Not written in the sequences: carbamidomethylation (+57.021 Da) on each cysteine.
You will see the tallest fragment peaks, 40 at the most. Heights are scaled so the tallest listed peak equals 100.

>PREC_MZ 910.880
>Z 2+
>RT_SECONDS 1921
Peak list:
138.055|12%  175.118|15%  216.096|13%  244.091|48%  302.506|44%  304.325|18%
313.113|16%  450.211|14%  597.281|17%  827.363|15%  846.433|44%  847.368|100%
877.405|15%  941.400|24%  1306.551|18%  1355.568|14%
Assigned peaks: 175.118 y1, 450.211 y3, 597.281 y4, 827.363 y6, 941.400 y7, 244.091 b2, 877.405 y7-CH4SO, 313.113 b3-H2O, 216.096 a2
Leading candidate: NESANSNYNTEFM[Oxidation]QR
Conf.: probable, 90%
Calculated monoisotopic mass: 1819.7431 Da
Intensity explained: 41%
Bonds covered: 6 of 14
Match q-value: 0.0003
Observed mass: 1819.745 Da

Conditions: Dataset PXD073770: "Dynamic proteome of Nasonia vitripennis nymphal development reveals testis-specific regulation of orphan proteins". Organism of origin: Nasonia vitripennis. Protease used: trypsin. MS/MS acquired on Q Exactive HF.